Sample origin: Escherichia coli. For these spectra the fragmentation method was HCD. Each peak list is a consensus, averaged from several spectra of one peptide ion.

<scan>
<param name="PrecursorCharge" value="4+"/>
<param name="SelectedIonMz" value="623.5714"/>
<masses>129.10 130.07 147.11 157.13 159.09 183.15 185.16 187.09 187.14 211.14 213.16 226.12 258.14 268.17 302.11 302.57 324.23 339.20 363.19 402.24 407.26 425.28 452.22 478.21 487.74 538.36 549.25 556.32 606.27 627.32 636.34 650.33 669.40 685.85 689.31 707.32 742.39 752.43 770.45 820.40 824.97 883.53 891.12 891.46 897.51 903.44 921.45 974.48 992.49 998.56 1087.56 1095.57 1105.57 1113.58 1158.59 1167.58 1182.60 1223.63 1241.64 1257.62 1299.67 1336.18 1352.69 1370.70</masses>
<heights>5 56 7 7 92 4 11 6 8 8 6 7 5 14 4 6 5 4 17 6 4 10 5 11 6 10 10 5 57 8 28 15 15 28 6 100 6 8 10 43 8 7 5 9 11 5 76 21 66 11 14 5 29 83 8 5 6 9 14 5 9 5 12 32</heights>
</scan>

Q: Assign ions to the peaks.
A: 129.10: y1-H2O, 130.07: y2-NH3++, 147.11: y1, 159.09: Imm-W, 183.15: a2, 211.14: b2, 258.14: y2-H2O, 324.23: b3, 363.19: y3, 407.26: b4-H2O, 425.28: b4, 452.22: y9-H2O++, 478.21: y4, 487.74: y10-H2O++, 538.36: b5, 549.25: y5, 556.32: internal PLTLM, 606.27: y6, 669.40: b6, 689.31: y7-H2O, 707.32: y7, 752.43: b7-H2O, 770.45: b7, 820.40: y8, 883.53: b8, 903.44: y9-H2O, 921.45: y9, 974.48: y10-H2O, 992.49: y10, 998.56: b9, 1087.56: y11-H2O, 1095.57: b10-H2O, 1105.57: y11, 1113.58: b10, 1158.59: y12-H2O

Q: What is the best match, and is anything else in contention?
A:
* LPLTLMTLDDW(ox)ALATITGADSEK	0.99

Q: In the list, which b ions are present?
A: b2, b3, b4, b5, b6, b7, b8, b9 and b10.

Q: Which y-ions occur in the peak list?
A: y1, y3, y4, y5, y6, y7, y8, y9, y10 and y11.